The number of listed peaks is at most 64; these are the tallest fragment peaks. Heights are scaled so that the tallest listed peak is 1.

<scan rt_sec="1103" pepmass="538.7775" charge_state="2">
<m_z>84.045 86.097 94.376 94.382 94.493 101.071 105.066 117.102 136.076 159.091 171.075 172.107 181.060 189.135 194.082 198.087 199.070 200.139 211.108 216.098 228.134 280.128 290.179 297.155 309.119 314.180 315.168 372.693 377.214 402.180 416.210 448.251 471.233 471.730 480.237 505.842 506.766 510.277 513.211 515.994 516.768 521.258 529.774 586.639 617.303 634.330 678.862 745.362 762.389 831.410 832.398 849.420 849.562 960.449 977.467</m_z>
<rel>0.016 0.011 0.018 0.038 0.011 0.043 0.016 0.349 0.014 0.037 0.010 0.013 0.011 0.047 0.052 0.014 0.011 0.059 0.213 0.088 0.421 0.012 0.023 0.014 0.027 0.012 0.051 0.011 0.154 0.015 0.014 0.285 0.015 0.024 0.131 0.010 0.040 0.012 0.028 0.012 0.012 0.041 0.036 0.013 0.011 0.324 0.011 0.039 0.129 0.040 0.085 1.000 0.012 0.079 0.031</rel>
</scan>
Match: VQSQWASTR[Methyl] (99%)
Calculated monoisotopic mass: 1075.5411 Da
Precursor mass error: -0.6 ppm
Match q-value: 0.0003
Species: Homo sapiens
Order not fixed by the main ion series: V1-Q2
Annotated peaks: 84.045 is imm(Q-NH3), 101.071 is imm(Q), 159.091 is imm(W), 172.107 is y1-NH3, 189.135 is y1, 198.087 is int(QS-H2O), 200.139 is a2, 211.108 is b2-NH3, 216.098 is int(QS), 228.134 is b2, 290.179 is y2, 297.155 is b3-H2O, 315.168 is b3, 372.693 is y6-H2O++, 377.214 is y3, 416.210 is y7-H2O++, 448.251 is y4, 480.237 is y8-H2O++, 529.774 is p-H2O++, 617.303 is y5-NH3, 634.330 is y5, 745.362 is y6-NH3, 762.389 is y6, 831.410 is y7-H2O, 832.398 is y7-NH3, 849.420 is y7, 960.449 is y8-NH3

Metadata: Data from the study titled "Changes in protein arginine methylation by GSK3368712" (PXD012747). Derived from Homo sapiens. Cleaved with trypsin. Precursors were fragmented using HCD.